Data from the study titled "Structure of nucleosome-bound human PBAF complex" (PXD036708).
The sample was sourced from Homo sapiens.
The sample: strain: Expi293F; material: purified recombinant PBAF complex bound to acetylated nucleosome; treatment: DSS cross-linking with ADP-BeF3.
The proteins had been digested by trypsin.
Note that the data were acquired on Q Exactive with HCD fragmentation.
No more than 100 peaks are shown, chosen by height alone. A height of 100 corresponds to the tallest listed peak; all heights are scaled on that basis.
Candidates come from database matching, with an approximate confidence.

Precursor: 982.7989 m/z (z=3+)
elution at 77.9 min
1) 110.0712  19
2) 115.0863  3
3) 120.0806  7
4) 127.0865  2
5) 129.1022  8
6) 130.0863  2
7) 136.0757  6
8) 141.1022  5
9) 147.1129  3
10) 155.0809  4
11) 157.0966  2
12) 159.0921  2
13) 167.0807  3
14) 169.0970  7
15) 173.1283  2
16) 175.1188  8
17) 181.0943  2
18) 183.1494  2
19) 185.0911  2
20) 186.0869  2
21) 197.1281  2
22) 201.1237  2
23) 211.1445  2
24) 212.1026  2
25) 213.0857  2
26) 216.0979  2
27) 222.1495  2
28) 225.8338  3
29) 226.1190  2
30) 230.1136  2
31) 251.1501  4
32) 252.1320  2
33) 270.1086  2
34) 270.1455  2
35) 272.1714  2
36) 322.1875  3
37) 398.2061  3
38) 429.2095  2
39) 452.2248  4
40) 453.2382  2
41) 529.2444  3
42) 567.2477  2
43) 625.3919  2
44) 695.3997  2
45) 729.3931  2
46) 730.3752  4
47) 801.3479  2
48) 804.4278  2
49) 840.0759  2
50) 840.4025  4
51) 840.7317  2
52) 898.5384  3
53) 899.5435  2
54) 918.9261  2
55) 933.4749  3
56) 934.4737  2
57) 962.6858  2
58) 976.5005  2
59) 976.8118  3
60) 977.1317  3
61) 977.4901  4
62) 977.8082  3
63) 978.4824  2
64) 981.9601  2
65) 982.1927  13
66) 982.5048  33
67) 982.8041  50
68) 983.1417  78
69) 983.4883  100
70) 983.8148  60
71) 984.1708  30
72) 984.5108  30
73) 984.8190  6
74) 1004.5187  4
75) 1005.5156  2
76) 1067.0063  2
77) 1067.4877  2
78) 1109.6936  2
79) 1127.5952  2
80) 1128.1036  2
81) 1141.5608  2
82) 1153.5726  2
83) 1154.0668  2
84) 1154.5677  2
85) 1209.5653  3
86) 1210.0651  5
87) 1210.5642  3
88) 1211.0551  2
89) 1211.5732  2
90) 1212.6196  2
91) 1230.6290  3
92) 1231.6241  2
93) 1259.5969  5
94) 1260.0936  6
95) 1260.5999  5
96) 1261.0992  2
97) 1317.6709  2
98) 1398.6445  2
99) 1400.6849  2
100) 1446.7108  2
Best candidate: VGGTNPN[Deamidated]GGSFEEVLSSTAHASAQSLAGGSR, probability 0.80
Peak annotations:
Imm-H: 110.0712
Imm-F: 120.0806
a2: 129.1022
b2: 157.0966
y1: 175.1188
internal AGG: 186.0869
internal ASA-H2O: 212.1026
internal GGT: 216.0979
internal ASA: 230.1136
internal PN[Deamidated]G: 270.1086
b5: 429.2095
y10: 933.4749
y10 M+1: 934.4737
p-H2O^3: 976.8118
p-NH3^3: 977.1317
p^3: 982.8041
p^3 M+1: 983.1417
y11: 1004.5187
y11 M+1: 1005.5156
y12: 1141.5608
y24^2: 1153.5726
y24^2 M+1: 1154.0668
y24^2 M+2: 1154.5677
y13: 1212.6196
y26^2: 1259.5969
y26^2 M+1: 1260.0936
y26^2 M+2: 1260.5999
y26^2 M+3: 1261.0992
y15: 1400.6849